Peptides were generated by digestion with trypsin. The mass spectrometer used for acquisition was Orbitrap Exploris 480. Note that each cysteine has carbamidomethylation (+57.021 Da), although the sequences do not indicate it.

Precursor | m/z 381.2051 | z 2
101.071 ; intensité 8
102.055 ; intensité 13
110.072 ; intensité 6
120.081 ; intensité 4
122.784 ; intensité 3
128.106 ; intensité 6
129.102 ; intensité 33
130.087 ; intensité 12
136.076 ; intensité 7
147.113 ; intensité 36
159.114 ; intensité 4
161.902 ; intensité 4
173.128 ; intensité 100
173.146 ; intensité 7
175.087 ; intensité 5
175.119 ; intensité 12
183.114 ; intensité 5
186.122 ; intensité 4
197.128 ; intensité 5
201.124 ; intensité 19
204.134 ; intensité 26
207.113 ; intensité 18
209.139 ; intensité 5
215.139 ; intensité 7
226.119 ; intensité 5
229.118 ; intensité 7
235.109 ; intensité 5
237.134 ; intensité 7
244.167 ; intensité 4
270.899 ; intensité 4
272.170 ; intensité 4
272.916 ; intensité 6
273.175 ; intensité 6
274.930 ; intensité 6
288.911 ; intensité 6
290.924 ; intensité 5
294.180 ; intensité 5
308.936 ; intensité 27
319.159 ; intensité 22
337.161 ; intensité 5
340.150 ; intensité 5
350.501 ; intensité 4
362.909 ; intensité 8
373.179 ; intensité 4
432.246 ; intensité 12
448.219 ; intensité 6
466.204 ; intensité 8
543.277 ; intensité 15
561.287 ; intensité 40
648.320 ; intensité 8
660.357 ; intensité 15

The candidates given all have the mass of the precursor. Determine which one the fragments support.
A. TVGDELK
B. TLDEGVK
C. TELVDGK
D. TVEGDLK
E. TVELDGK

E
b and y ions with a match: 5 for A, 4 for B, 4 for C, 5 for D and 7 for E.

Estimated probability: 0.99
Labelled peaks: y1 at 147.113, y2 at 204.134, y3 at 319.159, y4 at 432.246, y5 at 561.287, y6 at 660.357, b2 at 201.124, y1-H2O at 129.102, y1-NH3 at 130.087, y2-H2O at 186.122, y5-H2O at 543.277, b2-H2O at 183.114, a2 at 173.128, VE internal at 229.118, immonium E at 102.055